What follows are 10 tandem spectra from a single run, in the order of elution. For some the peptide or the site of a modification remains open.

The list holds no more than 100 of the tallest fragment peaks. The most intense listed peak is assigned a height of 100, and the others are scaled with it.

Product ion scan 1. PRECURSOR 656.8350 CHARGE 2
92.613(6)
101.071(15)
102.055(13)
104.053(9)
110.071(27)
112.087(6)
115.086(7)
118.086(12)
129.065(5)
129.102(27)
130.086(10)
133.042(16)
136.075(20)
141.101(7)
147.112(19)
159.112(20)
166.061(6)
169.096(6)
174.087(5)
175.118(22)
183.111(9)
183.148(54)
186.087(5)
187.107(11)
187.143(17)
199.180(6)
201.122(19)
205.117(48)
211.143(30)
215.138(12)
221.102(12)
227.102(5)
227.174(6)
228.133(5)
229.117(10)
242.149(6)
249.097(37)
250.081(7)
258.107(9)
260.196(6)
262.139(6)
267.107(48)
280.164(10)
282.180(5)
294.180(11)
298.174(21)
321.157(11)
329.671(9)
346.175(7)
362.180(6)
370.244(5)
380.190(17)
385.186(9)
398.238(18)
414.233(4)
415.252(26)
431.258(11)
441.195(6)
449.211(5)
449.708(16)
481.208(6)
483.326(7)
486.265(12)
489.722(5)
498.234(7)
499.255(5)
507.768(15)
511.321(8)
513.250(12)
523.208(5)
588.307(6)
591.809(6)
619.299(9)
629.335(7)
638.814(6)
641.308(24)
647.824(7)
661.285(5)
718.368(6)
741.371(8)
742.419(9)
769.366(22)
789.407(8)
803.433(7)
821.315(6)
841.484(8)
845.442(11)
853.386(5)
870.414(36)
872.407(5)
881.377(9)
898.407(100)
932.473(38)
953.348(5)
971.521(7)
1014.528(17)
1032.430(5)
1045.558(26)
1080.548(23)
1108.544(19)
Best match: EHLSSQVDQLR picked at isotope +1 [secure]
Annotation:
- immonium Q, 101.071
- a_1, 102.055
- immonium H, 110.071
- immonium R-NH3, 112.087
- y_1, 175.118
- b_2-H2O, 249.097
- b_2, 267.107
- b_3-H2O, 362.180
- b_3, 380.190
- b_4-H2O, 449.211
- y_10++, 591.809
- precursor-NH3++, 647.824
- y_7, 845.442
- y_8, 932.473
- y_9, 1045.558

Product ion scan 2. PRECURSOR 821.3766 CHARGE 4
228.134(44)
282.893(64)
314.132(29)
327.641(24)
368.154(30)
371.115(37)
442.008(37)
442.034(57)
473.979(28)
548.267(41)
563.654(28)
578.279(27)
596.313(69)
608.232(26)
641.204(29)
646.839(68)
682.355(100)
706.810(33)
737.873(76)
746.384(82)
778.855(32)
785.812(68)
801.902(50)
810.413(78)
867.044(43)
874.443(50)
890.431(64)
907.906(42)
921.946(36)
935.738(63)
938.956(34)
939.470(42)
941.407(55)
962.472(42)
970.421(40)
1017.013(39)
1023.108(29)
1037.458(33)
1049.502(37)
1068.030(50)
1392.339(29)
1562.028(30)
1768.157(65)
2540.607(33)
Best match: SDPDTAGSENSSTGVEQQQATPHPSLEAERR picked at isotope +1 [uncertain]; or SDPDTAGSEN(+0.98)SSTGVEQQQATPHPSLEAERR [outside chance]
A deamidated peptide is hard to tell from a heavier isotope of the unmodified one.
Annotation for the first candidate:
- internal PDT, 314.132
- y_10++, 596.313
- y_11++, 646.839
- y_12++, 682.355
- y_13-NH3++, 737.873
- y_13++, 746.384
- y_14-NH3++, 801.902
- y_14++, 810.413
- y_15++, 874.443
- y_16++, 938.956
- y_18++, 1017.013

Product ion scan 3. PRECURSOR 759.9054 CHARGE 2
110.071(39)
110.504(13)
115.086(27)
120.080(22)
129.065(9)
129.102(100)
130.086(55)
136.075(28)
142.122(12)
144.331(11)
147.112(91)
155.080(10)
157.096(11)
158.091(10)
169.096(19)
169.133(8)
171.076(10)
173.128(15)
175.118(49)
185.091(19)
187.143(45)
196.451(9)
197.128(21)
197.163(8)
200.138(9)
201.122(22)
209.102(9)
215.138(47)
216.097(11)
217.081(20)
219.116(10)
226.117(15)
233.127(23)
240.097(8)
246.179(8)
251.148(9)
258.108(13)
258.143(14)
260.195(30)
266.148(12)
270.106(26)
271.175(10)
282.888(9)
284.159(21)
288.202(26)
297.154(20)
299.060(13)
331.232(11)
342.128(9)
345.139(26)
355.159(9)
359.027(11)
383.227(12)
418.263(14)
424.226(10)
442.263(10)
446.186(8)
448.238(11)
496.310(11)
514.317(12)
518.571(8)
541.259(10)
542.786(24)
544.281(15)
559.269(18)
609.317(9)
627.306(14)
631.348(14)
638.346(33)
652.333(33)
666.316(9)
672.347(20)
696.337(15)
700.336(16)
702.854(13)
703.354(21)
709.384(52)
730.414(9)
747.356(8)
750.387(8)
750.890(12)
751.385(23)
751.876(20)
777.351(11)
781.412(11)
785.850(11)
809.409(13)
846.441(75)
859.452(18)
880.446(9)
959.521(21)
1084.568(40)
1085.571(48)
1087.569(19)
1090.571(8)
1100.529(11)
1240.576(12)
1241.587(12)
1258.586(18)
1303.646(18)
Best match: LTSEQIHAGYSALK picked at isotope +1 [secure]
Annotation:
- immonium H, 110.071
- internal AG, 129.065
- y_1-H2O, 129.102
- y_1-NH3, 130.086
- immonium Y, 136.075
- y_1, 147.112
- a_2, 187.143
- b_2-H2O, 197.128
- internal HA, 209.102
- b_2, 215.138
- internal SE, 217.081
- internal EQ-H2O, 240.097
- internal IH, 251.148
- internal EQ, 258.108
- y_2, 260.195
- b_3-H2O, 284.159
- y_3, 331.232
- internal SEQ, 345.139
- y_4, 418.263
- internal TSEQ, 446.186
- b_5-H2O, 541.259
- b_5, 559.269
- y_6, 638.346
- y_12++, 652.333
- b_6, 672.347
- y_13++, 702.854
- y_13++ isotope, 703.354
- y_7, 709.384
- precursor-H2O++, 750.387
- precursor-NH3++, 750.890
- precursor-NH3++ isotope, 751.385
- a_7, 781.412
- b_7, 809.409
- y_8, 846.441
- b_8, 880.446
- y_9, 959.521
- b_10, 1100.529
- b_12-H2O, 1240.576
- b_12-H2O isotope, 1241.587
- b_12, 1258.586
- y_12, 1303.646

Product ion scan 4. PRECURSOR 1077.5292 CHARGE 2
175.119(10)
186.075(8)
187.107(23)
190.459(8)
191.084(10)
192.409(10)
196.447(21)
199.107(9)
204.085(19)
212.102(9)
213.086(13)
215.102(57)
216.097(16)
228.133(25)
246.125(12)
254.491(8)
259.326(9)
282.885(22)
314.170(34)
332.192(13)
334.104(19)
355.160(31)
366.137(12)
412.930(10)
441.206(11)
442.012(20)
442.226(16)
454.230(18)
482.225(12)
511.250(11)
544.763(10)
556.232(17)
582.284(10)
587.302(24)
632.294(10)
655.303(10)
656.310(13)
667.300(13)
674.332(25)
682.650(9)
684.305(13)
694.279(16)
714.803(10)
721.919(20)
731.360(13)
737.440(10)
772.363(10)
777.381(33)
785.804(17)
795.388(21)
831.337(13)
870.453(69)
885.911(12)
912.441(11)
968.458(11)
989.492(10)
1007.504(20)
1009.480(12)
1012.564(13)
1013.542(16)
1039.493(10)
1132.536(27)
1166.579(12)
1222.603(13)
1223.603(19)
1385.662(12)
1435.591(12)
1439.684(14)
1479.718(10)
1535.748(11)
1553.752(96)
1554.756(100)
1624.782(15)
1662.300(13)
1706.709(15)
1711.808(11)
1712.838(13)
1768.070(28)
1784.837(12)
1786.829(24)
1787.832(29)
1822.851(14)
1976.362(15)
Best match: DVVQSAPAYGSAHPVSPEVDK picked at isotope +1 [secure]
Annotation:
- a_2, 187.107
- b_2, 215.102
- internal GSA, 216.097
- b_3, 314.170
- b_4, 442.226
- b_5-H2O, 511.250
- b_6-H2O, 582.284
- y_5, 587.302
- y_6, 674.332
- b_15-H2O++, 731.360
- y_15++, 777.381
- y_8, 870.453
- y_9-H2O, 989.492
- y_9, 1007.504
- y_12, 1222.603
- y_12 isotope, 1223.603
- y_13, 1385.662
- y_14-NH3, 1439.684
- b_15, 1479.718
- y_15-H2O, 1535.748
- y_15, 1553.752
- y_15 isotope, 1554.756
- y_16, 1624.782
- y_17, 1711.808
- y_18-NH3, 1822.851

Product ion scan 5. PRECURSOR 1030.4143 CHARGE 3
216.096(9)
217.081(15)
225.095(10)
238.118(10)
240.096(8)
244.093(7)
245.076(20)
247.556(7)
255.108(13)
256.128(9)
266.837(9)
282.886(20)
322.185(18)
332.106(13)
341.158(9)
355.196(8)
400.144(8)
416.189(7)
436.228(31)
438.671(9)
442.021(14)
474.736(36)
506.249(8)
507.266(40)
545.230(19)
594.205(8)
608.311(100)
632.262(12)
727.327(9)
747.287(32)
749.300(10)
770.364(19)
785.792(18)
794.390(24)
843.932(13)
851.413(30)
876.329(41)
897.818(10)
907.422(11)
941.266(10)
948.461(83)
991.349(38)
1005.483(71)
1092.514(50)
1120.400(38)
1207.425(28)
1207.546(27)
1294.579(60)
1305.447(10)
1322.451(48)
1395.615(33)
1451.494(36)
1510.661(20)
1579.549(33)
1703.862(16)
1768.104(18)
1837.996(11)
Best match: DRGSESDEDESDEQNTSDSGPGWTANFR picked at isotope +1 [probable]
Annotation:
- internal NT, 216.096
- internal SE, 217.081
- internal DE, 245.076
- b_2-NH3, 255.108
- y_2, 322.185
- internal ESD, 332.106
- internal PGW, 341.158
- b_4, 416.189
- y_3, 436.228
- b_8++, 438.671
- y_8++, 474.736
- y_4, 507.266
- b_5, 545.230
- y_5, 608.311
- b_6, 632.262
- b_7, 747.287
- y_6, 794.390
- y_7, 851.413
- b_8, 876.329
- b_16++, 897.818
- y_8, 948.461
- b_9, 991.349
- y_9, 1005.483
- y_10, 1092.514
- b_10, 1120.400
- b_11, 1207.425
- y_11, 1207.546
- y_12, 1294.579
- b_12, 1322.451
- y_13, 1395.615
- b_13, 1451.494
- b_14, 1579.549

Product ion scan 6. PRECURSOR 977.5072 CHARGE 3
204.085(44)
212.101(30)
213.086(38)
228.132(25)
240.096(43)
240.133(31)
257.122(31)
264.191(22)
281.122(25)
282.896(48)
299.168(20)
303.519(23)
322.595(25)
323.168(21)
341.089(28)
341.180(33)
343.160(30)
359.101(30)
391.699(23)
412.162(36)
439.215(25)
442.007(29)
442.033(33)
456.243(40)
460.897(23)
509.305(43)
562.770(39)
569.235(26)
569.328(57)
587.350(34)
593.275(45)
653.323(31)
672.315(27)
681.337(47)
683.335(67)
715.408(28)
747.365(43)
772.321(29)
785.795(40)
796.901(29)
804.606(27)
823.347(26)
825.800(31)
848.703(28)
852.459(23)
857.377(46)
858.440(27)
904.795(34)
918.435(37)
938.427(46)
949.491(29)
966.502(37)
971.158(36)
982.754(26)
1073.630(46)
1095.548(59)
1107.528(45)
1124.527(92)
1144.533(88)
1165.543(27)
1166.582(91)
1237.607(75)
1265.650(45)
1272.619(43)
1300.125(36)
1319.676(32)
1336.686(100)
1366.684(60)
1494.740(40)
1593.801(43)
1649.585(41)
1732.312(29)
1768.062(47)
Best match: LSSAQADHQSVLQQVAVAENHQQQALK picked at isotope +2 [secure]
Annotation:
- internal QVA, 299.168
- b_4-H2O, 341.180
- b_11++, 562.770
- y_5, 587.350
- b_13++, 683.335
- y_6, 715.408
- b_14++, 747.365
- b_15++, 796.901
- y_7, 852.459
- b_9, 938.427
- y_8-NH3, 949.491
- y_8, 966.502
- precursor-NH3+++, 971.158
- y_9, 1095.548
- b_21++, 1107.528
- b_11, 1124.527
- y_10, 1166.582
- b_12, 1237.607
- y_11, 1265.650
- y_12-NH3, 1319.676
- y_12, 1336.686

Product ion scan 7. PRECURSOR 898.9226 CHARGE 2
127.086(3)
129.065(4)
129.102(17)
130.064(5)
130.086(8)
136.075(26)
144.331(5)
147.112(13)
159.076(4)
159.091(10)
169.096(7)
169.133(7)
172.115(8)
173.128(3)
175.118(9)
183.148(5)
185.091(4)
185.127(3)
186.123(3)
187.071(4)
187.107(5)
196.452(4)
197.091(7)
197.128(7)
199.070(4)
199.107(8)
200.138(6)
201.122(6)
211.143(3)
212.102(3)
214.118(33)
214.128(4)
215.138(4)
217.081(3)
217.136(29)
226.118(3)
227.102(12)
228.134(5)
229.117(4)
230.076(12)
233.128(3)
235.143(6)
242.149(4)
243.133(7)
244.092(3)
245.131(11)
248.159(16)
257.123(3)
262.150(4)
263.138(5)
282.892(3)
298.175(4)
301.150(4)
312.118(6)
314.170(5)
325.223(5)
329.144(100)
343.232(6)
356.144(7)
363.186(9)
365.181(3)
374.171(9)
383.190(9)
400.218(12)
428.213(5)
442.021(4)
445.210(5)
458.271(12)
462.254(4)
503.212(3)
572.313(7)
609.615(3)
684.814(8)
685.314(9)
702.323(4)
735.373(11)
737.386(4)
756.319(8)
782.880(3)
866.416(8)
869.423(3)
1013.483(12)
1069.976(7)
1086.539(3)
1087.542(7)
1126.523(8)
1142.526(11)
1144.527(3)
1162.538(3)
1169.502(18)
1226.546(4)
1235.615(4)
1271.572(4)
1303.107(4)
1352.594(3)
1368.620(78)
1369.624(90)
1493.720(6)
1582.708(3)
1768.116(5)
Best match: VNDVPEEFMYNPVSR picked at isotope +1 [secure]
Annotation:
- immonium Y, 136.075
- y_1, 175.118
- a_2, 186.123
- b_2-NH3, 197.091
- b_2, 214.118
- y_2, 262.150
- a_3, 301.150
- b_3-NH3, 312.118
- b_3, 329.144
- internal PEE, 356.144
- a_4, 400.218
- b_4, 428.213
- y_4, 458.271
- internal PEEF, 503.212
- y_5, 572.313
- y_11++, 684.814
- y_11++ isotope, 685.314
- y_6, 735.373
- y_7, 866.416
- y_8, 1013.483
- y_9, 1142.526
- y_10, 1271.572
- y_11, 1368.620
- y_11 isotope, 1369.624
- y_13, 1582.708

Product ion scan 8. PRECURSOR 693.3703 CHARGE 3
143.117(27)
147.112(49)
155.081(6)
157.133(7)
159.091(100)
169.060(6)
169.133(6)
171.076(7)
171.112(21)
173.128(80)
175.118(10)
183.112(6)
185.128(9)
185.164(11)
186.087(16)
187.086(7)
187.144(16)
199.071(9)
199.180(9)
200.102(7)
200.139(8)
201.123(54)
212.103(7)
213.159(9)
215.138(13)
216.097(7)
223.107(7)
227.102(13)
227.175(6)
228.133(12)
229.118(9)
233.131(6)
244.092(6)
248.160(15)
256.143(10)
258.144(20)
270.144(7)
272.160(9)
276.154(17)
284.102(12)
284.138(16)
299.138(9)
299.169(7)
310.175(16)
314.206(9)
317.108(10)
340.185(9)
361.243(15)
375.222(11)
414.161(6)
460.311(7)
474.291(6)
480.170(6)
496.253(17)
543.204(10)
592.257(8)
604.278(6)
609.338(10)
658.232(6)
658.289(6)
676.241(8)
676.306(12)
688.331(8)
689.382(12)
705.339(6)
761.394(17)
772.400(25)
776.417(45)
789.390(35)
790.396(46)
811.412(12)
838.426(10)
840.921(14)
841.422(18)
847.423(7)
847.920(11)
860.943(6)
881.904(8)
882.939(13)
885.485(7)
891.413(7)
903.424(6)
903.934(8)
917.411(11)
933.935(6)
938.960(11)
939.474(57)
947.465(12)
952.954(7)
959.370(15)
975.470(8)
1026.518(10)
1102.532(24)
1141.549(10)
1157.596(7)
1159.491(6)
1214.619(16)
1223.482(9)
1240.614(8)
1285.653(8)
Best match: SLIANPELVDHLALSNDEK [probable]
Annotation:
- y_1, 147.112
- a_2, 173.128
- b_2-H2O, 183.112
- b_2, 201.123
- y_2-H2O, 258.144
- internal ALS, 272.160
- y_2, 276.154
- internal IAN, 299.169
- b_3, 314.206
- internal SND, 317.108
- internal PEL, 340.185
- y_5, 592.257
- y_6, 705.339
- y_14++, 790.396
- y_15++, 847.423
- y_15++ isotope, 847.920
- y_16++, 882.939
- y_17++, 939.474
- y_9, 1026.518
- y_10, 1141.549
- y_11, 1240.614

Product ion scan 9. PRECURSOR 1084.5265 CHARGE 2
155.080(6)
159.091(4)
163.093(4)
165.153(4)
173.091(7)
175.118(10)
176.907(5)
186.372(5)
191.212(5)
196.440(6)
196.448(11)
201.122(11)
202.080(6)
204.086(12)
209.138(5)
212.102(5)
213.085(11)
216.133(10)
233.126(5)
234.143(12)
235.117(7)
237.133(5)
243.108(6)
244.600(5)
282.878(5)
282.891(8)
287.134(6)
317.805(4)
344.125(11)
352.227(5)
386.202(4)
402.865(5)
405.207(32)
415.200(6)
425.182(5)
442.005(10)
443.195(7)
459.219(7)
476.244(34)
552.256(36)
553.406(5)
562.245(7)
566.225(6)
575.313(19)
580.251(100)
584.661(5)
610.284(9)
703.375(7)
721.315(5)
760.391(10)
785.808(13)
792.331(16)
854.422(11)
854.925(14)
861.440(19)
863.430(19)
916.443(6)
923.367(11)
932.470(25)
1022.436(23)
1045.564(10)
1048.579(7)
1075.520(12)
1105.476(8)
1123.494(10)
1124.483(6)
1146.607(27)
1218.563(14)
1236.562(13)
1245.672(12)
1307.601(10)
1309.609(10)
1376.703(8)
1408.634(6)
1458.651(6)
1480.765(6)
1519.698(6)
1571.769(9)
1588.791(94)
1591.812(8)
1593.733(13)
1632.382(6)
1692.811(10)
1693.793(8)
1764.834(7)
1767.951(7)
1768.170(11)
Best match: C(+39.99)LSVHPDMVTIATGQVAGNSK [favoured]
Annotation:
- internal AT-H2O, 155.080
- internal AT, 173.091
- internal LS, 201.122
- internal NS, 202.080
- internal VH-CO, 209.138
- internal PD, 213.085
- y_2-H2O, 216.133
- y_2, 234.143
- internal HP, 235.117
- internal VH, 237.133
- internal AGN, 243.108
- internal TGQ, 287.134
- b_3, 344.125
- internal TGQV, 386.202
- y_4, 405.207
- a_4, 415.200
- b_4-H2O, 425.182
- b_4, 443.195
- y_5-NH3, 459.219
- y_5, 476.244
- a_5, 552.256
- b_10++, 562.245
- y_6, 575.313
- b_5, 580.251
- y_7, 703.375
- y_8, 760.391
- b_7, 792.331
- y_17-H2O++, 854.422
- y_17-NH3++, 854.925
- y_9, 861.440
- y_17++, 863.430
- b_8, 923.367
- y_10, 932.470
- b_9, 1022.436
- y_11, 1045.564
- precursor-H2O++, 1075.520
- b_10-H2O, 1105.476
- b_10, 1123.494
- y_12, 1146.607
- b_11-H2O, 1218.563
- b_11, 1236.562
- y_13, 1245.672
- b_12, 1307.601
- y_14, 1376.703
- b_13, 1408.634
- y_16-NH3, 1571.769
- y_16, 1588.791
- b_15, 1593.733
- b_16, 1692.811

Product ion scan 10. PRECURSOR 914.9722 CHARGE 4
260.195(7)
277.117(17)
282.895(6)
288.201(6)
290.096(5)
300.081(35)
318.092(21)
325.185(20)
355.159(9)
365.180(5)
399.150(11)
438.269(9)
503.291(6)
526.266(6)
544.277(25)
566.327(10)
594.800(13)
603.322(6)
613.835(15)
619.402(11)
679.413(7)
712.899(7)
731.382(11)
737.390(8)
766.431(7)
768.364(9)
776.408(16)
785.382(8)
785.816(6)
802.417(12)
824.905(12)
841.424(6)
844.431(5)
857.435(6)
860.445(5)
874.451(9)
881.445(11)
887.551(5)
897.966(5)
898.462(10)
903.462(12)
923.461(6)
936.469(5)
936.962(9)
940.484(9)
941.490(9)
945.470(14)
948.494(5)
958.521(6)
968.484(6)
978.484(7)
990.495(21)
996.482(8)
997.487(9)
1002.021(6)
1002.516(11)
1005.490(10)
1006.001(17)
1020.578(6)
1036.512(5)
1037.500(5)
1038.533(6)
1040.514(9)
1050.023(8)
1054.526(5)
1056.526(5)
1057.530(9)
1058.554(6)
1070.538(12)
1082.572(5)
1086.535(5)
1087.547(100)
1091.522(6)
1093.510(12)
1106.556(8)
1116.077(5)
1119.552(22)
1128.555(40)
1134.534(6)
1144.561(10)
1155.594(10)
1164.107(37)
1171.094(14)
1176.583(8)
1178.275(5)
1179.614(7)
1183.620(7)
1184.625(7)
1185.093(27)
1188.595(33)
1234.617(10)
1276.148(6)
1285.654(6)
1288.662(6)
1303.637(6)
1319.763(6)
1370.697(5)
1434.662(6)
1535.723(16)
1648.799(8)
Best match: ASAYMDNALRPLHQLLTDSTGLVTPSTAQEWLR picked at isotope +1 [secure]
Annotation:
- y_2, 288.201
- y_9++, 544.277
- y_10++, 594.800
- y_4, 603.322
- y_5, 731.382
- y_6-NH3, 785.382
- y_6, 802.417
- b_15++, 841.424
- y_30++++, 857.435
- b_16++, 897.966
- b_16++ isotope, 898.462
- y_7, 903.462
- b_17++, 948.494
- y_8, 990.495
- b_18-NH3++, 997.487
- b_18++, 1006.001
- b_19-H2O++, 1040.514
- y_9, 1087.547
- b_20-NH3++, 1091.522
- b_10, 1093.510
- b_21-H2O++, 1119.552
- b_21++, 1128.555
- b_22-NH3++, 1176.583
- b_22++, 1185.093
- y_10, 1188.595
- b_23++, 1234.617
- b_24-H2O++, 1276.148
- b_12, 1303.637

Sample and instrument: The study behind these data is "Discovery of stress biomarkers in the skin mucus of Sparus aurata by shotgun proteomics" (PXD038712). The sample originates from Sparus aurata. Skin mucus diluted, solubilised with DTT/EDTA buffer, cleaned up with a 2D clean-up kit, SP3 preparation, trypsin/LysC digestion; nanoLC C18 (50 cm) on Q Exactive, positive DDA top-10 HCD. Recorded for this sample: material: skin mucus; treatment: hypoxia. The digestion used trypsin. These spectra were measured on Q Exactive.